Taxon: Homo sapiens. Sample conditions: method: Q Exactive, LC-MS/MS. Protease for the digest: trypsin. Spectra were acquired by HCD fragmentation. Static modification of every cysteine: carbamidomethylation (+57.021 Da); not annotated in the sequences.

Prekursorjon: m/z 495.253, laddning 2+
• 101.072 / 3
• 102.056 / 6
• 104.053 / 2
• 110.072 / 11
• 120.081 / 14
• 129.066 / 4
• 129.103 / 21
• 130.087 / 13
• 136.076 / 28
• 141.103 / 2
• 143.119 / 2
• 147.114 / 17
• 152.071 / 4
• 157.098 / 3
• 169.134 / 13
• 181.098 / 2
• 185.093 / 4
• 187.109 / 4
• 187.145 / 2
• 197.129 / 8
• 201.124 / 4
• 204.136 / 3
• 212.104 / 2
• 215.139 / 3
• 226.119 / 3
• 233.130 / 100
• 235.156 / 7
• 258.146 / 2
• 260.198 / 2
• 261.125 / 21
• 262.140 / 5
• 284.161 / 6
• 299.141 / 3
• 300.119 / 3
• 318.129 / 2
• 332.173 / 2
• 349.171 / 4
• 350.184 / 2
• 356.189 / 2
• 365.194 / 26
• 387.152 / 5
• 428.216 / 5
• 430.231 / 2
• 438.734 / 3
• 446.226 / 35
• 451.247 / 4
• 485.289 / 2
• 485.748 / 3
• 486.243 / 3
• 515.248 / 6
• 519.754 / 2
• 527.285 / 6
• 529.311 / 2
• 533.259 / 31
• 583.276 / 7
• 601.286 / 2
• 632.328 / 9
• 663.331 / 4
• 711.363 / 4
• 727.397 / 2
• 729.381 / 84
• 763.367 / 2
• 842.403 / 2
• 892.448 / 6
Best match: PYPVSPSDK
Conf.: 99%
Could also be: none found
PTMs: none | Chemical formula: C45H68N10O15 | Calculated mass: 988.4866 Da | Bonds covered: 8 of 8 | Protein: Isoleucine--tRNA ligase, cytoplasmic (IARS1, P41252) | Protein's organism: Homo sapiens | Residues the ladder does not order: none
Explained peaks: y1-H2O 129.103, y1-NH3 130.087, imm(Y) 136.076, y1 147.114, internal SP-CO 157.098, internal PV-CO 169.134, internal SP 185.093, internal VS 187.109, internal PV 197.129, a2 233.130, b2 261.125, y2 262.140, internal PVS 284.161, internal PSD 300.119, y3 349.171, y7-H2O^2 356.189, y7^2 365.194, internal SPSD 387.152, y4-H2O 428.216, y4 446.226, parent-H2O^2 486.243, y5-H2O 515.248, y5 533.259, internal PVSPSD 583.276, y6 632.328, y7 729.381, y8 892.448